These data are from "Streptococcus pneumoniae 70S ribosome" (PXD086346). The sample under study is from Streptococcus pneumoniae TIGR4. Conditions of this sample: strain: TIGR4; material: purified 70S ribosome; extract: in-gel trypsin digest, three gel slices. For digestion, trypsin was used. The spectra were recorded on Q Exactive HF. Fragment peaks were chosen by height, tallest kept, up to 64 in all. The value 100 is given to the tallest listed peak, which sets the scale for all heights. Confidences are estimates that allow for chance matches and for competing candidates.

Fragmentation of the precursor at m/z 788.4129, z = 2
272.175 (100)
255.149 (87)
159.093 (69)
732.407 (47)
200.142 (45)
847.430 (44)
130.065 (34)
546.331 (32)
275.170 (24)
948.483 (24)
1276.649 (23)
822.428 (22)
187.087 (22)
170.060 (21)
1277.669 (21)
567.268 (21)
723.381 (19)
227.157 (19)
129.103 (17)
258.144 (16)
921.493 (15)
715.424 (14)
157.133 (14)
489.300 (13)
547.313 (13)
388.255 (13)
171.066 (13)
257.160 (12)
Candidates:
  WLGGTLTN[+0.9840]WGTIQK (99%)
Molecular formula: C73H110N18O21; Precursor error: +1.2 ppm; Share of listed intensity explained: 53%; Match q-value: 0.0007; Source protein: Small ribosomal subunit protein uS2 (rpsB, Q97N56); Position in protein: 96-109; Species: Streptococcus pneumoniae; Measured neutral mass: 1574.811 Da; Order not fixed by the main ion series: W1-L2, G3-L6, Q13-K14
Labelled peaks: 129.103 -> y1-H2O; 159.093 -> imm(W); 257.160 -> y2-H2O; 258.144 -> y2-NH3; 272.175 -> a2; 275.170 -> y2; 388.255 -> y3; 489.300 -> y4; 546.331 -> y5; 732.407 -> y6; 847.430 -> y7; 948.483 -> y8; 1276.649 -> y12